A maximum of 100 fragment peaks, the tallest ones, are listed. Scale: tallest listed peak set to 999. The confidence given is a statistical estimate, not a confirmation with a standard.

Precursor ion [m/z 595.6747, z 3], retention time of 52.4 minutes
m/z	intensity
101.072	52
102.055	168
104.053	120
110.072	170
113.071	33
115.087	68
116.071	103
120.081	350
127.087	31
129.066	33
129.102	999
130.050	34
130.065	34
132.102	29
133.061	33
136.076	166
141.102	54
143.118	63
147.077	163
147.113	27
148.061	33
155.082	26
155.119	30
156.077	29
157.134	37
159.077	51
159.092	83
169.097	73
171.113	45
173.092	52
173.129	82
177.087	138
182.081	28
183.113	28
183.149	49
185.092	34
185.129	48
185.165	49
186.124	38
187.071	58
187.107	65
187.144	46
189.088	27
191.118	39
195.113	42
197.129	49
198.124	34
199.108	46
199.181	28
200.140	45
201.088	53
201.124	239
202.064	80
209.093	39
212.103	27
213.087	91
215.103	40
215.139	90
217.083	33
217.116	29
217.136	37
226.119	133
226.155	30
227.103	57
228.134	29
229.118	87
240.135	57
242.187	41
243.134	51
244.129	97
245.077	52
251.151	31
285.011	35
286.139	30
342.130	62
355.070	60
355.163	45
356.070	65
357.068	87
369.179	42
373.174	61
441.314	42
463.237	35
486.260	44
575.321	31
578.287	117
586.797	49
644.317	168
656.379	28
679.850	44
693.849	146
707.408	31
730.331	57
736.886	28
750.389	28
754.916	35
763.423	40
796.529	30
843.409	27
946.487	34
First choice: DKEIEDLKIKVVDLAG, 90%
Error: +5.1 ppm; Cleavages seen: 8 of 15; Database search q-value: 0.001
Identified fragments:
- immonium E, 102.055
- y2-H2O, 129.066
- y2, 147.077
- b2-H2O, 226.119
- b2-NH3, 227.103
- b2, 244.129
- b3-H2O, 355.163
- b3, 373.174
- b4, 486.260
- b11^2+, 656.379
- b6, 730.331
- b13-NH3^2+, 754.916
- b13^2+, 763.423
- b7, 843.409

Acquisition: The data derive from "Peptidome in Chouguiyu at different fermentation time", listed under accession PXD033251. Material from Siniperca chuatsi was analysed. The study profiles the peptidome of Chouguiyu, a traditional fermented mandarin fish, after 0, 4 and 8 days of fermentation, with three samples per time point. It aims to identify ACE inhibitory peptides, their precursor proteins, and the microbes whose proteases may form them. The sample: material: fermented fish (Chouguiyu); treatment: spontaneous fermentation; time: 8 days fermentation; extract: peptide extract (0.01 M HCl, ethanol deproteinised). A protease was not used on the sample before the peptides were measured. Precursors were fragmented using HCD; instrument: Q Exactive HF.